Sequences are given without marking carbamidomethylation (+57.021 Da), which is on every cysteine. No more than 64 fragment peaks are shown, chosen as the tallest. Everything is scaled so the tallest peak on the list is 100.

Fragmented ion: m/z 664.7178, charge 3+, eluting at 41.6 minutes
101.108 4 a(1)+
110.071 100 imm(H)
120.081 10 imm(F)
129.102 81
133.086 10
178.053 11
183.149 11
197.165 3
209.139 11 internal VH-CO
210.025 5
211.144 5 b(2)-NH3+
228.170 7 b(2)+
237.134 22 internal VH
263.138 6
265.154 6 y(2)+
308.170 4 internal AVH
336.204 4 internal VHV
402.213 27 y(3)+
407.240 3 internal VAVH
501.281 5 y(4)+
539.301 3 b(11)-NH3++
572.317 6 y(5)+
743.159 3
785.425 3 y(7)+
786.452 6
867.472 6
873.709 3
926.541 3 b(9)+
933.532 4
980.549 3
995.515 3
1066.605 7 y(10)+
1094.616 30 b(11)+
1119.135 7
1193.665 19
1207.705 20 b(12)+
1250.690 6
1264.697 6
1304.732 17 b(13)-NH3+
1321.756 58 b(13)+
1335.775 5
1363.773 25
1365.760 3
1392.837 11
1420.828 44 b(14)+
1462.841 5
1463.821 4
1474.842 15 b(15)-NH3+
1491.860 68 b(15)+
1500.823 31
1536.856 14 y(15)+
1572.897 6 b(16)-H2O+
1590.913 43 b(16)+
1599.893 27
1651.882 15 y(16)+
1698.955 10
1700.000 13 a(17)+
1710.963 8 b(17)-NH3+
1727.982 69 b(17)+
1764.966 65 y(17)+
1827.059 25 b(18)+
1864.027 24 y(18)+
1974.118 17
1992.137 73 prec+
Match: KVLDAVRGSPAINVAVHVF 99%
PTMs: none
Monoisotopic mass: 1991.1316 Da
Precursor error: -0.0 ppm
Explained intensity: 72%
Backbone bonds with an ion: 13 of 18
From protein: Transthyretin (TTR, P02766)
Protein's organism: Homo sapiens
Order taken from the database: A5-S9, P10-A11

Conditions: organism=Homo sapiens. The peptides were analyzed without enzymatic digestion. Data were collected on Q Exactive.